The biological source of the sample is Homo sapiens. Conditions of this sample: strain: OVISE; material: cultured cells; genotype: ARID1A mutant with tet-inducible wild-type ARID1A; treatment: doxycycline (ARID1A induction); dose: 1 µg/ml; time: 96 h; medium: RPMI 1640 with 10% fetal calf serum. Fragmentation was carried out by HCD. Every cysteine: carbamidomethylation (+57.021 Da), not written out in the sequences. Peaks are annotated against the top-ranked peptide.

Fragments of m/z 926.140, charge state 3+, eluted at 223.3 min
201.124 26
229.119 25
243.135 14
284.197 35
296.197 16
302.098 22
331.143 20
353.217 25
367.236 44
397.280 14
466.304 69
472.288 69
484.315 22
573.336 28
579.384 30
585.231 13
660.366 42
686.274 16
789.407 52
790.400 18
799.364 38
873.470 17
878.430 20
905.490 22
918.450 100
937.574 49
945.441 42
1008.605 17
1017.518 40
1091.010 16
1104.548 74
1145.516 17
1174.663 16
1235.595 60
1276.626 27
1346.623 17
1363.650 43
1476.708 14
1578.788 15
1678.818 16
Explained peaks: 472.288 (y4+), 573.336 (y5+), 660.366 (y6+), 789.407 (y7+), 918.450 (y8+), 1017.518 (y9+), 1104.548 (y10+), 1235.595 (y11+), 1363.650 (y12+), 1678.818 (y15+), 284.197 (b3+), 397.280 (b4+), 484.315 (b5+), 1346.623 (y12-NH3+), 466.304 (b5-H2O+), 579.384 (b6-H2O+), 201.124 (int(LS)), 229.119 (int(VE))
ID: LAVLSIPGDTMTTIQMSVEESTPISR
Estimated probability: 99%
Mods: none
Monoisotopic mass: 2775.4034 Da
Share of listed intensity explained: 61%
Cleavages seen: 13 of 25
From protein: Eukaryotic translation initiation factor 4 gamma 1 (EIF4G1, Q04637)
Position in protein: 280-305
Taxon: Homo sapiens
Order not shown by the fragments: L1-V3, I6-M11, T12-I14, P23-R26